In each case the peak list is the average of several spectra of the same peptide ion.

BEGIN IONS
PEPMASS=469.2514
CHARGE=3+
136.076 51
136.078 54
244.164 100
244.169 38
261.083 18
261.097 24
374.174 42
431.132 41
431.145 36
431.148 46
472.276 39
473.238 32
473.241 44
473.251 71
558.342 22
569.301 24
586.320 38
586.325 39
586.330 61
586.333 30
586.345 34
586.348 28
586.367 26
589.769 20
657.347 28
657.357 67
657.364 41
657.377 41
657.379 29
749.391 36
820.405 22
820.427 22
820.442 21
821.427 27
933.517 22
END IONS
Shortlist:
1) IVMELYANEVPK: very strong
Mods: none | Calculated mass: 1404.7323 Da | Intensity explained: 36% | Cleavages seen: 6 of 11 | Protein: Peptidyl-prolyl cis-trans isomerase (CYP, P21569) | Protein's organism: Zea mays | Order taken from the database: I1-E4, E9-V10, P11-K12
Identified fragments:
Imm-Y: 136.076
y2: 244.164
int. MEL: 374.174
y4: 472.276
b4: 473.241
y5: 586.320
b5: 586.325
y6: 657.357
b6: 749.391
b7: 820.427

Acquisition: The analysed material came from Zea mays. The data were collected using CID fragmentation.